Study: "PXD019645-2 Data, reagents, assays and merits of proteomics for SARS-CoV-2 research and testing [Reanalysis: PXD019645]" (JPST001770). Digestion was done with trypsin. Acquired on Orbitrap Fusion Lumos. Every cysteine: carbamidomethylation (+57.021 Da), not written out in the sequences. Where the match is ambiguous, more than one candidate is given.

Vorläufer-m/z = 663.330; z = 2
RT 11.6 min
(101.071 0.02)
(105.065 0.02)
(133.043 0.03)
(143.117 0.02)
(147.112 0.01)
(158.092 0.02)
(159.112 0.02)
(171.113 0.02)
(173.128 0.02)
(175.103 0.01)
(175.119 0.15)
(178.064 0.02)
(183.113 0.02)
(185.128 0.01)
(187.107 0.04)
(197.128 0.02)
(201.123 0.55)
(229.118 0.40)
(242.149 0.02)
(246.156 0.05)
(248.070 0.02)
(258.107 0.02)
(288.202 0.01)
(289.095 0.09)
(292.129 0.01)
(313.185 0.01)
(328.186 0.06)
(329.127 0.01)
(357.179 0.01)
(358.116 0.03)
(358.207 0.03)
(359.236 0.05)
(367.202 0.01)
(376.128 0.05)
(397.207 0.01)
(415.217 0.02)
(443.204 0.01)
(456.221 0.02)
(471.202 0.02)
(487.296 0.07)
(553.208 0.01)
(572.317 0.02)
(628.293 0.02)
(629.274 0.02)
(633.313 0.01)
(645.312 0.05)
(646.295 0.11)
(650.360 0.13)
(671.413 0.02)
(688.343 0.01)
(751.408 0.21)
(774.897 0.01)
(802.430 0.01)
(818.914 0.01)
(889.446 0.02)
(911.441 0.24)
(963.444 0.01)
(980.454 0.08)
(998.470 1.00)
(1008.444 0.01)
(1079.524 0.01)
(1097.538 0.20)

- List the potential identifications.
  DLVSCTYQLAR (confidence 99%)

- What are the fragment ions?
  y1 175.119, y2 246.156, y3 359.236, y4 487.296, y5 650.360, y6 751.408, y7 911.441, y7++ 456.221, y8 998.470, y9 1097.538, b2 229.118, b3 328.186, b4 415.217, y1-NH3 158.092, y6-H2O++ 367.202, y8-H2O 980.454, y9-H2O 1079.524, b4-H2O 397.207, a2 201.123, internal VS-CO 159.112, internal LA 185.128, internal VS 187.107, internal QL 242.149, internal SC 248.070, internal YQ 292.129, internal QLA 313.185, internal CTYQ 553.208, imm(Q) 101.071, imm(C(cam)) 133.043

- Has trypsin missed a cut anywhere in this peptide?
  No missed cleavages.